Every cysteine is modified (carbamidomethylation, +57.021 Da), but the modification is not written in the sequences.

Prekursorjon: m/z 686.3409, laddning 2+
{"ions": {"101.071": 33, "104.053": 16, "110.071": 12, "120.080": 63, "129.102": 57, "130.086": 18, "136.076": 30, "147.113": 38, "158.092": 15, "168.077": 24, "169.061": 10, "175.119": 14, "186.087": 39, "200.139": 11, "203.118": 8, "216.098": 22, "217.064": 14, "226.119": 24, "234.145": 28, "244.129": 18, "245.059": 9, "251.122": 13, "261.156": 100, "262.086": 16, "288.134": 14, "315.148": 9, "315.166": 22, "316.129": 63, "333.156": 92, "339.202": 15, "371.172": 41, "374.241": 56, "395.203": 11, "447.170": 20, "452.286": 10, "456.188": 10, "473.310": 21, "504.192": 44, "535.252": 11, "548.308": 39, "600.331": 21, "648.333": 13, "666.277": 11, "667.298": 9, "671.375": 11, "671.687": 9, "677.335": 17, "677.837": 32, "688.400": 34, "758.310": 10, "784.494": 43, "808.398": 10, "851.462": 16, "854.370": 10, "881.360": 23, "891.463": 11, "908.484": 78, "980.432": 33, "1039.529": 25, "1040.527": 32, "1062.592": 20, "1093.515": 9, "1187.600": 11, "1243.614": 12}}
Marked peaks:
261.16,y2
333.16,b3
908.48,y8
120.08,imm F
316.13,b3-NH3
129.10,y1-H2O
374.24,y3
504.19,b5-NH3
186.09,b2
147.11,y1
688.40,y6
101.07,a1
980.43,b9-H2O
1040.53,y9 iso1
136.08,imm Y
1039.53,y9
168.08,b2-H2O
881.36,b8-H2O
315.17,internal-SQV
216.10,internal-SQ
473.31,y4
447.17,b4-NH3
244.13,y2-NH3
130.09,y1-NH3
677.34,precursor-H2O(2+)
104.05,imm M
851.46,y7
158.09,a2
1243.61,y11
891.46,y8-NH3
671.38,y6-NH3
666.28,b6-H2O
169.06,b2-NH3
1093.52,b10-H2O
315.15,b3-H2O
Best match: QGFMGYSQVINK
Reliability: 99%
Calculated monoisotopic mass: 1370.6653 Da
Error: +1.4 ppm
Intensity explained: 70%
Cleavages seen: 10 of 11
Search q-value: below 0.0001
Measured neutral mass: 1370.667 Da
Order not fixed by the main ion series: S7-Q8

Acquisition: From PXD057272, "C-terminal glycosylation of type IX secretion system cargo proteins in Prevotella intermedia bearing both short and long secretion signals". The biological material was derived from Prevotella intermedia ATCC 25611 = DSM 20706. Recorded for this sample: strain: ATCC 25611; medium: brain-heart infusion and tryptic soy broth with hemin, vitamin K and cysteine; time: 24 h growth. Proteolysis: trypsin. Spectra from Orbitrap Fusion Lumos.